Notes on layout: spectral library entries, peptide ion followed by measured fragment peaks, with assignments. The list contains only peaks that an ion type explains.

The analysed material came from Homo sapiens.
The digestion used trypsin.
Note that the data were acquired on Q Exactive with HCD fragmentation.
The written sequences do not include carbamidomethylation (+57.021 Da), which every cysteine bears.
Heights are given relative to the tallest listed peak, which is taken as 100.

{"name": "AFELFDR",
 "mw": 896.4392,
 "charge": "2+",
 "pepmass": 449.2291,
 "msms": [[679.34, 39, "y5"], [661.33, 10, "y5-18"], [550.30, 27, "y4"], [437.22, 18, "y3"], [420.19, 4, "y3-17"], [348.16, 3, "b3"], [290.15, 6, "y2"], [277.12, 4, "int FE"], [273.12, 5, "y2-17"], [263.10, 3, "int FD"], [261.16, 7, "int LF"], [249.12, 6, "int FE-28"], [243.13, 3, "int EL"], [233.17, 7, "int LF-28"], [219.11, 22, "b2"], [215.14, 4, "int EL-28"], [191.12, 62, "a2"], [175.12, 33, "y1"], [158.09, 5, "y1-17"], [120.08, 100, "Imm-F"], [102.06, 5, "Imm-E"]]}
Posterior probability: 0.99

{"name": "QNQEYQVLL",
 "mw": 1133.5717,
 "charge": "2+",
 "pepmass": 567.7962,
 "msms": [[873.38, 12, "b7-17"], [773.32, 10, "b6-18"], [663.27, 17, "b5"], [500.21, 22, "b4"], [483.19, 17, "b4-17"], [354.14, 11, "b3-17"], [245.19, 38, "y2"], [243.11, 10, "b2"], [136.08, 100, "Imm-Y"], [132.10, 23, "y1"], [102.06, 20, "Imm-E"], [101.07, 29, "a1"]]}
Posterior probability: 0.99

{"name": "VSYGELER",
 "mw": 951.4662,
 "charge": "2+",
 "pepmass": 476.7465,
 "msms": [[853.41, 36, "y7"], [766.38, 36, "y6"], [603.31, 34, "y5"], [546.29, 8, "y4"], [417.25, 9, "y3"], [187.11, 17, "b2"], [175.12, 44, "y1"], [159.11, 25, "a2"], [158.09, 7, "y1-17"], [136.08, 100, "Imm-Y"], [102.06, 13, "Imm-E"]]}
Posterior probability: 0.90